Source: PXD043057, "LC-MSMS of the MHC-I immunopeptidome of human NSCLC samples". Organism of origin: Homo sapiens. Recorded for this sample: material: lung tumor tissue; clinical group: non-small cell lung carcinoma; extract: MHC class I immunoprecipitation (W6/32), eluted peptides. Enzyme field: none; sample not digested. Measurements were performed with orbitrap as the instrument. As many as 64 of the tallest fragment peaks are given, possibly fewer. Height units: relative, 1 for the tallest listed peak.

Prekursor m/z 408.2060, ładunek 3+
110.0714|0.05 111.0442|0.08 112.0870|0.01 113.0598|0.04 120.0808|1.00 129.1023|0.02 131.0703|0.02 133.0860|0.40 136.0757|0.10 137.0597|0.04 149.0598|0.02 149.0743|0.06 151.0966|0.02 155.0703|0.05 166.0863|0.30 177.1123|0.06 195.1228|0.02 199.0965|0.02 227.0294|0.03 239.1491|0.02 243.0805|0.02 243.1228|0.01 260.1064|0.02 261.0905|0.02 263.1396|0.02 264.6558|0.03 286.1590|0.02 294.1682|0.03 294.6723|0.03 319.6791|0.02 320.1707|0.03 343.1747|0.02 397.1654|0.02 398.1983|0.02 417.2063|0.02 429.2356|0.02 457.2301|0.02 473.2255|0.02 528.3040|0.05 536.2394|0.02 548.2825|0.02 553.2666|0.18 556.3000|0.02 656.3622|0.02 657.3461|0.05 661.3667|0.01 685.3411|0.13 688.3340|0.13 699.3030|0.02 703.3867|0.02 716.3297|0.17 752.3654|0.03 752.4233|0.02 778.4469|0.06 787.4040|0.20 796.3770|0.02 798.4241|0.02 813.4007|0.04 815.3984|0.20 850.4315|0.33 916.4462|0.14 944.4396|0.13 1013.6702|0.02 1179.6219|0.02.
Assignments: 120.0808 = imm(F), 166.0863 = y1, 815.3984 = b6, 787.4040 = a6, 553.2666 = b4, 716.3297 = b5, 916.4462 = a7, 688.3340 = a5, 944.4396 = b7, 136.0757 = imm(Y), 110.0714 = imm(H), 294.1682 = internal HR, 320.1707 = internal RY, 548.2825 = internal RYVE, 260.1064 = b2, 243.0805 = b2-NH3, 556.3000 = internal HRYV, 699.3030 = b5-NH3, 263.1396 = internal YV, 536.2394 = b4-NH3, 457.2301 = internal HRY, 397.1654 = b3, 112.0870 = imm(R-NH3)
Call: MQHRYVELF
Est. probability: 0.99
Modifications: none; Formula: C56H83N15O14S; Theoretical neutral mass: 1221.5965 Da; Precursor error: -0.2 ppm; Explained intensity: 59%; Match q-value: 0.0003